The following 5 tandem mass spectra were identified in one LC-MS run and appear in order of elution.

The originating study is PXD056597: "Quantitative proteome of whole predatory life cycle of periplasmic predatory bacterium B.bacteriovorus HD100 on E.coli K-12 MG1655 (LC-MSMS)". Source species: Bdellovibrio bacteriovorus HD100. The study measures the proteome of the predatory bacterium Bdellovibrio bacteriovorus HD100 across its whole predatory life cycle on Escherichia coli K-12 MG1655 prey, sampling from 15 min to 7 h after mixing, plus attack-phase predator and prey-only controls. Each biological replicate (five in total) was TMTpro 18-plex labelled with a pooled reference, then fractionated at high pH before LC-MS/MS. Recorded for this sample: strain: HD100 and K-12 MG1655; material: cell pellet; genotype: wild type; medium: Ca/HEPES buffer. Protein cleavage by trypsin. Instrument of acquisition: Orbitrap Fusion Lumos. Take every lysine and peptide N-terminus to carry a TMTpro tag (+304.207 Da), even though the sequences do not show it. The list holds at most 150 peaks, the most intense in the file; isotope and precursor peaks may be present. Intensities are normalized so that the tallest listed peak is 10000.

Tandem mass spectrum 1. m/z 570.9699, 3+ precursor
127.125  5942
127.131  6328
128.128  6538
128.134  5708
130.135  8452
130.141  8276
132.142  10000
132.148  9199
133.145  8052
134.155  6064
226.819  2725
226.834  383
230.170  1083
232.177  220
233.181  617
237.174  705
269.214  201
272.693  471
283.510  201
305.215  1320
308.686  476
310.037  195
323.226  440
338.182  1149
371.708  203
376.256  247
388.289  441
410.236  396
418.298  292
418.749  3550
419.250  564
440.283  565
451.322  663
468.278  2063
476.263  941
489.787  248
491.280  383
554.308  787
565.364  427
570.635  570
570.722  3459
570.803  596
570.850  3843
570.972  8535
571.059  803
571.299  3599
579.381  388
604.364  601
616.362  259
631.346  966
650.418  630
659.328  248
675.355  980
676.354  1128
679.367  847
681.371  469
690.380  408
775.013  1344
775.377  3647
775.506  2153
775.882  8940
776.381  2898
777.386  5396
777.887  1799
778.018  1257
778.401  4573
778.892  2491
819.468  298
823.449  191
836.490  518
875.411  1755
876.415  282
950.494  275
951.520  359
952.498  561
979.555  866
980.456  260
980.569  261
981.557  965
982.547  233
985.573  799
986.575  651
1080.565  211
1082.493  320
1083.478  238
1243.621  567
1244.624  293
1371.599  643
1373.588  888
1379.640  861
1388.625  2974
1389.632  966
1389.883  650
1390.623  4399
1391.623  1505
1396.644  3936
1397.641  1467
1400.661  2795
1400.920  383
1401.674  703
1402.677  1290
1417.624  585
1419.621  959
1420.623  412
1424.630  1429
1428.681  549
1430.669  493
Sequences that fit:
- YYEDNKDR	high, 90%
Backbone bonds with an ion: 4 of 7
Organism: Bdellovibrio bacteriovorus
Peak assignments: 132.142 reporter, 132.148 reporter, 570.972 p^3, 130.135 reporter, 130.141 reporter, 133.145 reporter, 128.128 reporter, 127.131 reporter, 134.155 reporter, 127.125 reporter, 128.134 reporter, 418.749 y4^2, 468.278 b1, 875.411 b4, 305.215 cleaved tag, 631.346 b2, 476.263 y5^2, 1243.621 y7, 440.283 a1, 419.250 y4^2 13C, 836.490 y4, 410.236 y4-NH3^2, 951.520 y5, 819.468 y4-NH3, 1244.624 y7 13C, 876.415 b4 13C, 1080.565 y6

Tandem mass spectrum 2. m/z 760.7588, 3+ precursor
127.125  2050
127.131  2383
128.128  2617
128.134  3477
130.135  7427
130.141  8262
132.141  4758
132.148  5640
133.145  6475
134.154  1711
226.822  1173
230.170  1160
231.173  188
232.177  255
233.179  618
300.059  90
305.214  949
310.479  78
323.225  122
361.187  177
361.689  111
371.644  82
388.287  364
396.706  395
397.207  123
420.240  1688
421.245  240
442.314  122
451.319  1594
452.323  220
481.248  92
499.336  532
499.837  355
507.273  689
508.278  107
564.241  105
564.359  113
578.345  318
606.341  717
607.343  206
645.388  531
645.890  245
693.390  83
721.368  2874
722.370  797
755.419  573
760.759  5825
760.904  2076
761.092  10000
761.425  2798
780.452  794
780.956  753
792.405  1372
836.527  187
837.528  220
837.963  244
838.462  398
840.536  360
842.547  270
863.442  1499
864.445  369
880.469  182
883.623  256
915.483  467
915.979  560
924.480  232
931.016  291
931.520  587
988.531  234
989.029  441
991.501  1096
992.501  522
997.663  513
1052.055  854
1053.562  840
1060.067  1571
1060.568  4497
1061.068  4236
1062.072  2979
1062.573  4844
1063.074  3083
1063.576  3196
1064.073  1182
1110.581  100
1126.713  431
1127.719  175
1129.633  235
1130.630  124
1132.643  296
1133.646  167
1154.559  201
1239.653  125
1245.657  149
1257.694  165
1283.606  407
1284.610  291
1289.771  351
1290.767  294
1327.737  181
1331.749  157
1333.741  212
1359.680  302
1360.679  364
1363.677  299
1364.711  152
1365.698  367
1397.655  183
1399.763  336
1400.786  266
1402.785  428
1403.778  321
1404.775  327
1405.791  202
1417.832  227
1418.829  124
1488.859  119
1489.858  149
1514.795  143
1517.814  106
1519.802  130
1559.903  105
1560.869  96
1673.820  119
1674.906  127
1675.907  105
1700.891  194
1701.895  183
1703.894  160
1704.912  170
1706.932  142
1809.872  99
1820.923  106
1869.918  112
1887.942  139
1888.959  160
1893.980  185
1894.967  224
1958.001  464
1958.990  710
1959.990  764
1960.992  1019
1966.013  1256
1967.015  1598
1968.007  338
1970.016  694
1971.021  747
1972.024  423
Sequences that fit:
- DSVDAAQYENKK	very high, 99%
Backbone bonds with an ion: 11 of 11
Organism: Bdellovibrio bacteriovorus
Peak assignments: 761.092 p^3 13C, 130.141 reporter, 130.135 reporter, 133.145 reporter, 760.759 p^3, 132.148 reporter, 132.141 reporter, 128.134 reporter, 721.368 b4, 761.425 p^3 13C2, 128.128 reporter, 127.131 reporter, 127.125 reporter, 134.154 reporter, 420.240 b1, 451.319 y1, 863.442 b6, 792.405 b5, 991.501 b7, 305.214 cleaved tag, 722.370 b4 13C, 780.452 y8^2, 780.956 y8^2 13C, 606.341 b3, 507.273 b2, 931.520 y11^2 13C, 915.979 b11^2 13C, 499.336 y3^2, 645.388 y5^2, 992.501 b7 13C, 997.663 y3, 915.483 b11^2, 1126.713 y4, 1283.606 b9, 838.462 y9^2 13C, 864.445 b6 13C, 499.837 y3^2 13C, 1289.771 y5, 578.345 a3, 1290.767 y5 13C, 1284.610 b9 13C, 931.016 y11^2, 883.623 y2, 645.890 y5^2 13C, 837.963 y9^2, 421.245 b1 13C, 1417.832 y6, 452.323 y1 13C, 607.343 b3 13C, 1154.559 b8, 1397.655 b10, 1127.719 y4 13C, 1489.858 y7 13C, 1418.829 y6 13C, 442.314 y2^2, 1488.859 y7, 508.278 b2 13C, 1559.903 y8

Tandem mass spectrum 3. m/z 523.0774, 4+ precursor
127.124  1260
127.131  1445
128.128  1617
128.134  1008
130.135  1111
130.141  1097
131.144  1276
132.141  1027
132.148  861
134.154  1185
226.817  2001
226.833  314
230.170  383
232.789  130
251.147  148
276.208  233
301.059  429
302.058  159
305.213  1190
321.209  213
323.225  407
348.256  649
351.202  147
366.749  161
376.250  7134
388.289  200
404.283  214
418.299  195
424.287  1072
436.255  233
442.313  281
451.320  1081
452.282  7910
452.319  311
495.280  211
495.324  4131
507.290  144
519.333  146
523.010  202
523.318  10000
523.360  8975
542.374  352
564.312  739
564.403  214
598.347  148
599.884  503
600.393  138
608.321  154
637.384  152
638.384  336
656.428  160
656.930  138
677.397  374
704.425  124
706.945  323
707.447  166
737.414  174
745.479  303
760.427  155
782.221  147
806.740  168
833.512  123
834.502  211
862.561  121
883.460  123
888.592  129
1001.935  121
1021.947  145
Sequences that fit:
- MAGLTLDSLKK	high, 90%
Backbone bonds with an ion: 9 of 10
Organism: Bdellovibrio bacteriovorus
Peak assignments: 128.128 reporter, 127.131 reporter, 131.144 reporter, 127.124 reporter, 305.213 cleaved tag, 134.154 reporter, 130.135 reporter, 130.141 reporter, 451.320 y1, 132.141 reporter, 128.134 reporter, 132.148 reporter, 564.312 b3, 599.884 y5^2, 677.397 b4, 542.374 y4^2, 706.945 y7^2, 452.319 y1 13C, 442.313 y2^2, 436.255 b1, 707.447 y7^2 13C, 656.428 y6^2, 760.427 b5-H2O, 507.290 b2, 656.930 y6^2 13C

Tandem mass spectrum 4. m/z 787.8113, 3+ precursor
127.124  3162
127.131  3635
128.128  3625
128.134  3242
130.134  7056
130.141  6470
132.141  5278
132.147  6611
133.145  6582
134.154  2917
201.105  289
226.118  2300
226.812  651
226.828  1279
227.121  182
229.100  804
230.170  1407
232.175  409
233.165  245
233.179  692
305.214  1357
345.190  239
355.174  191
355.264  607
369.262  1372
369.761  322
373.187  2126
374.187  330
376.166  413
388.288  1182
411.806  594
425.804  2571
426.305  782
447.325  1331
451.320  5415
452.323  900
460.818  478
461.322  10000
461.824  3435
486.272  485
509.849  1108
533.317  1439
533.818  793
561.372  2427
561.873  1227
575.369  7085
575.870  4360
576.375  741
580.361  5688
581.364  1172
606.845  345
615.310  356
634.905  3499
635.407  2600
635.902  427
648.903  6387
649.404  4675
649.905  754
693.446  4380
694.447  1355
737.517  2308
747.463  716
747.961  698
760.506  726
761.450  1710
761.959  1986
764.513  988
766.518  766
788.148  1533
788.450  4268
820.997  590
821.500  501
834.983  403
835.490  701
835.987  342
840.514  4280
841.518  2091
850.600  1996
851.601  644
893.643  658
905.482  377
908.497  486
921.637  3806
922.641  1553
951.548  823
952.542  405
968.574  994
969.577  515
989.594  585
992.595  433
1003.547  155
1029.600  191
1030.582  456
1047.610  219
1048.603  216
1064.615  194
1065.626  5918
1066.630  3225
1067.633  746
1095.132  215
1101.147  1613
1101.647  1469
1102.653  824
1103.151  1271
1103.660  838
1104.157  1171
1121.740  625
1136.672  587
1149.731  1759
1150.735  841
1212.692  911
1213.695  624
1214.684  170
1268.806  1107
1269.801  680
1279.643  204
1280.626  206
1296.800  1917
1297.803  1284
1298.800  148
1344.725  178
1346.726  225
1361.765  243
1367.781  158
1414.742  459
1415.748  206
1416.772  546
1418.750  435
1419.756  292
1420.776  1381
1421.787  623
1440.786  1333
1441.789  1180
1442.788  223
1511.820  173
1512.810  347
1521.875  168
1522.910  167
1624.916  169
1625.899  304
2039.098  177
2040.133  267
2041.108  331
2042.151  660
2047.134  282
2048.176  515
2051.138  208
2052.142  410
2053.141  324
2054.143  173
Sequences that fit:
- KLAPMFPQFLEK	very high, 99%
Backbone bonds with an ion: 11 of 11
Organism: Bdellovibrio bacteriovorus
Peak assignments: 461.322 b3^2, 575.369 b5^2, 130.134 reporter, 132.147 reporter, 133.145 reporter, 130.141 reporter, 648.903 b6^2, 1065.626 y6, 580.361 y2, 451.320 y1, 132.141 reporter, 649.404 b6^2 13C, 693.446 y3, 575.870 b5^2 13C, 840.514 y4, 921.637 b3, 127.131 reporter, 128.128 reporter, 461.824 b3^2 13C, 128.134 reporter, 1066.630 y6 13C, 127.124 reporter, 134.154 reporter, 425.804 b2^2, 737.517 b1, 226.118 internal PQ, 373.187 internal FPQ, 841.518 y4 13C, 850.600 b2, 1296.800 b6, 1149.731 b5, 922.641 b3 13C, 533.317 y6^2, 369.262 b1^2, 305.214 cleaved tag, 694.447 y3 13C, 1440.786 y9, 1297.803 b6 13C, 1441.789 y9 13C, 581.364 y2 13C, 509.849 b4^2, 1268.806 a6, 968.574 y5, 1212.692 y7, 452.323 y1 13C, 1150.735 b5 13C, 951.548 y5-NH3, 229.100 internal PM, 533.818 y6^2 13C, 426.305 b2^2 13C, 649.905 b6^2 13C2, 1067.633 y6 13C2, 576.375 b5^2 13C2, 1269.801 a6 13C, 893.643 a3, 851.601 b2 13C, 1121.740 a5, 1213.695 y7 13C, 969.577 y5 13C, 486.272 internal PQFL, 376.166 internal PMF, 952.542 y5-NH3 13C, 615.310 internal PQFLE, 606.845 y7^2, 374.187 internal FPQ 13C, 369.761 b1^2 13C, 201.105 internal PM-CO, 1442.788 y9 13C2, 1047.610 y6-H2O, 227.121 internal PQ 13C, 1511.820 y10, 1624.916 y11, 1298.800 b6 13C2

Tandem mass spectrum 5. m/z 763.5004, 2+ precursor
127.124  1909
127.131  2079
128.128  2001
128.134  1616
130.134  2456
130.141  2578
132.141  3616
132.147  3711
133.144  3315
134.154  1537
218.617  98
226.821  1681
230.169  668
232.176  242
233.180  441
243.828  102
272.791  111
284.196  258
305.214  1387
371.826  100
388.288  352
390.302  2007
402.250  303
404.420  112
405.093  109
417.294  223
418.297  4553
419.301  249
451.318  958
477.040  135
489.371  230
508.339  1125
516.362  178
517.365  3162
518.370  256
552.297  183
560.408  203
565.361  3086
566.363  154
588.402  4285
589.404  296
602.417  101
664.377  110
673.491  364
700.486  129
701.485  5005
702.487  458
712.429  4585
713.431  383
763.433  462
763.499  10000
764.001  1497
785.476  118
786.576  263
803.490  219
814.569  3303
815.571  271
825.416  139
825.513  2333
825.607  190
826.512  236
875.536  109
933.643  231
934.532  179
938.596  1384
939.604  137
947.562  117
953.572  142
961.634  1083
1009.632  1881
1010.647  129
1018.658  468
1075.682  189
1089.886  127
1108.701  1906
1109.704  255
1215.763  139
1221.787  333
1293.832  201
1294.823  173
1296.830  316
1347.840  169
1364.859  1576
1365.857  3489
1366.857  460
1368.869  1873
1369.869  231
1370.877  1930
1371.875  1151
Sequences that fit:
- IVALIFGGK	very high, 99%
Backbone bonds with an ion: 8 of 8
Organism: Bdellovibrio bacteriovorus
Peak assignments: 763.499 p^2, 701.485 b4, 712.429 y4, 418.297 b1, 588.402 b3, 132.147 reporter, 132.141 reporter, 133.144 reporter, 814.569 b5, 517.365 b2, 565.361 y3, 130.141 reporter, 130.134 reporter, 825.513 y5, 127.131 reporter, 390.302 a1, 128.128 reporter, 127.124 reporter, 1108.701 y8, 1009.632 y7, 128.134 reporter, 134.154 reporter, 764.001 p^2 13C, 305.214 cleaved tag, 938.596 y6, 508.339 y2, 961.634 b6, 451.318 y1, 1018.658 b7, 702.487 b4 13C, 713.431 y4 13C, 673.491 a4, 589.404 b3 13C, 815.571 b5 13C, 786.576 a5, 284.196 internal VAL, 518.370 b2 13C, 1109.704 y8 13C, 419.301 b1 13C, 826.512 y5 13C, 933.643 a6, 489.371 a2, 560.408 a3, 1075.682 b8, 566.363 y3 13C, 939.604 y6 13C